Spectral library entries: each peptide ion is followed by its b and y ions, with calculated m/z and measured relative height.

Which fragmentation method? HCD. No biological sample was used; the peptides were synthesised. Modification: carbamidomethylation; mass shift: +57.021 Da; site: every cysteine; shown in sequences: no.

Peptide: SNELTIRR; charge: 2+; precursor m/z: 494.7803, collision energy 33
[175.119, 100.0] (y1)
[202.082, 80.0] (b2)
[273.180, 7.0] (y4^2)
[329.722, 45.0] (y5^2)
[331.125, 58.0] (b3)
[331.220, 6.0] (y2)
[394.243, 18.0] (y6^2)
[444.209, 5.0] (b4)
[444.304, 9.0] (y3)
[451.264, 24.0] (y7^2)
[545.257, 4.0] (b5)
[545.352, 28.0] (y4)
[787.478, 13.0] (y6)
[814.442, 27.0] (b7)

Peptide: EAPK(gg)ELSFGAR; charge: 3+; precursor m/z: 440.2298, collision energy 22
[175.119, 3.0] (y1)
[201.087, 10.0] (b2)
[225.627, 14.0] (y4^2)
[246.156, 2.0] (y2)
[269.143, 10.0] (y5^2)
[303.178, 52.0] (y3)
[325.685, 5.0] (y6^2)
[391.706, 2.0] (b6^2)
[450.246, 61.0] (y4)
[511.275, 4.0] (y8^2)
[537.278, 100.0] (y5)
[559.801, 81.0] (y9^2)
[595.320, 3.0] (y10^2)
[650.362, 12.0] (y6)
[779.405, 2.0] (y7)
[782.404, 3.0] (b6)
[869.436, 1.0] (b7)

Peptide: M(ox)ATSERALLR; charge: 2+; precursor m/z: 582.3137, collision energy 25
[175.119, 100.0] (y1)
[219.080, 21.0] (b2)
[288.203, 9.0] (y2)
[314.716, 48.0] (y5^2)
[320.127, 7.0] (b3)
[401.287, 6.0] (y3)
[472.324, 13.0] (y4)
[473.277, 4.0] (y8^2)
[495.258, 5.0] (b9^2)
[508.796, 10.0] (y9^2)
[536.202, 15.0] (b5)
[628.425, 24.0] (y5)
[692.303, 7.0] (b6)
[876.424, 10.0] (b8)
[989.508, 74.0] (b9)

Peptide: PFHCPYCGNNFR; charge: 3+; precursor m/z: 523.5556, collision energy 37
[175.119, 21.0] (y1)
[271.613, 19.0] (b4^2)
[320.139, 6.0] (b5^2)
[322.187, 13.0] (y2)
[382.187, 31.0] (b3)
[384.166, 1.0] (y6^2)
[401.671, 4.0] (b6^2)
[436.230, 17.0] (y3)
[514.224, 18.0] (y8^2)
[542.218, 53.0] (b4)
[550.273, 21.0] (y4)
[607.295, 100.0] (y5)
[639.271, 8.0] (b5)
[767.325, 96.0] (y6)
[802.334, 8.0] (b6)
[930.389, 18.0] (y7)
[1027.441, 16.0] (y8)
[1187.472, 6.0] (y9)

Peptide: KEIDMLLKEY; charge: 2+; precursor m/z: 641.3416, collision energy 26
[182.081, 7.0] (y1)
[258.145, 7.0] (b2)
[311.124, 14.0] (y2)
[371.229, 14.0] (b3)
[439.219, 32.0] (y3)
[486.256, 16.0] (b4)
[550.805, 100.0] (b9^2)
[552.303, 14.0] (y4)
[617.296, 10.0] (b5)
[665.387, 7.0] (y5)
[730.380, 28.0] (b6)
[796.427, 14.0] (y6)
[843.464, 71.0] (b7)
[911.454, 12.0] (y7)
[971.559, 36.0] (b8)
[1024.538, 21.0] (y8)
[1100.602, 4.0] (b9)
[1153.581, 20.0] (y9)

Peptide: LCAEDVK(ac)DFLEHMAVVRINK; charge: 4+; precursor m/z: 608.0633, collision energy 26
[274.122, 56.0] (b2)
[345.159, 10.0] (b3)
[486.275, 13.0] (y12^3)
[534.311, 14.0] (y9^2)
[581.319, 30.0] (y14^3)
[589.229, 13.0] (b5)
[598.832, 15.0] (y10^2)
[614.342, 12.0] (y15^3)
[652.684, 25.0] (y16^3)
[655.374, 23.0] (y11^2)
[688.297, 16.0] (b6)
[695.698, 18.0] (y17^3)
[719.377, 83.0] (y18^3)
[728.908, 31.0] (y12^2)
[772.721, 41.0] (y19^3)
[786.422, 100.0] (y13^2)
[871.475, 72.0] (y14^2)
[921.009, 18.0] (y15^2)
[978.522, 40.0] (y16^2)
[1043.043, 11.0] (y17^2)

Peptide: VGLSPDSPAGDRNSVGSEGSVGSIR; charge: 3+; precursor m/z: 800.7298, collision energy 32
[157.097, 12.0] (b2)
[175.119, 6.0] (y1)
[270.181, 16.0] (b3)
[357.213, 14.0] (b4)
[432.257, 5.0] (y4)
[531.325, 2.0] (y5)
[569.293, 1.0] (b6)
[618.357, 2.0] (y6)
[675.378, 14.0] (y7)
[702.863, 15.0] (y14^2)
[788.887, 7.0] (y16^2)
[804.421, 3.0] (y8)
[824.415, 7.0] (b9)
[872.932, 52.0] (y18^2)
[891.453, 3.0] (y9)
[916.448, 71.0] (y19^2)
[948.474, 13.0] (y10)
[973.962, 20.0] (y20^2)
[1013.477, 5.0] (b22^2)
[1022.488, 100.0] (y21^2)
[1047.543, 1.0] (y11)
[1056.993, 3.0] (b23^2)
[1066.004, 28.0] (y22^2)
[1122.546, 3.0] (y23^2)
[1134.575, 1.0] (y12)
[1151.057, 9.0] (y24^2)